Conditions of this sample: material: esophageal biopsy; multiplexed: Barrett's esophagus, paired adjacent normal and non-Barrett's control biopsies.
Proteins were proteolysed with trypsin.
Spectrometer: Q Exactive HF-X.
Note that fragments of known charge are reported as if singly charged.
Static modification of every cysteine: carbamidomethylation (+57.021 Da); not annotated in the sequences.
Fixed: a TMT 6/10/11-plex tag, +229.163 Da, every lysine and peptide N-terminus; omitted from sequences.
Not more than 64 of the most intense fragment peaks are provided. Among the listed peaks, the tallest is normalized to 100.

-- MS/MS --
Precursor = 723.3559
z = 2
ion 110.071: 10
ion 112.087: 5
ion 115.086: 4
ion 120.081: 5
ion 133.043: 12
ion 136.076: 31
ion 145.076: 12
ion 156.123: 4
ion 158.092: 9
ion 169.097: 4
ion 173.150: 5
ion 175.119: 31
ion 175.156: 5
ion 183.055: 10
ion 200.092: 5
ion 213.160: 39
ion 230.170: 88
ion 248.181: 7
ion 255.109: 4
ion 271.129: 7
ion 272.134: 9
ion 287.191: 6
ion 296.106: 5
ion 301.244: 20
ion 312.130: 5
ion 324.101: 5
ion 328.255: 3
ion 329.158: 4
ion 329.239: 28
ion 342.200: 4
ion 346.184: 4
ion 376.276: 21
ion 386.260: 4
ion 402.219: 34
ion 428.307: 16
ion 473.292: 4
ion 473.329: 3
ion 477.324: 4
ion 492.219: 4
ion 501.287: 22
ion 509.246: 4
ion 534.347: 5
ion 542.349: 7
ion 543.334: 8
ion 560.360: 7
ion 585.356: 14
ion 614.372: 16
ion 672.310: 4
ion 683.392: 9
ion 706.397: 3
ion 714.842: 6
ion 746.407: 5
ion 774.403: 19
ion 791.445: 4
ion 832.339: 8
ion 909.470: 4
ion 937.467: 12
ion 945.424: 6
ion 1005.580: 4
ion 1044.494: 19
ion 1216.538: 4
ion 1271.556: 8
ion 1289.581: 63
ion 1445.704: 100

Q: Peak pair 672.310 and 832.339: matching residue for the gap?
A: Difference 160.029, in line with cysteine (C) with carbamidomethylation (residue mass 160.031).

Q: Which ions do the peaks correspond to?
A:
m/z 112.087: imm R-NH3
m/z 133.043: imm C(cam)
m/z 136.076: imm Y
m/z 158.092: y1-NH3
m/z 175.119: y1
m/z 230.170: intact tag
m/z 272.134: y2-NH3
m/z 287.191: b1
m/z 329.158: y3-NH3
m/z 346.184: y3
m/z 402.219: b2
m/z 473.292: a3
m/z 492.219: y4-NH3
m/z 501.287: b3
m/z 509.246: y4
m/z 614.372: b4
m/z 672.310: y5
m/z 714.842: prec-NH3 2+
m/z 746.407: a5
m/z 774.403: b5
m/z 832.339: y6
m/z 909.470: a6
m/z 937.467: b6
m/z 945.424: y7
m/z 1044.494: y8
m/z 1445.704: prec

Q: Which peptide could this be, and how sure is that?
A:
1) GDVICYYGNR	very strong, 99%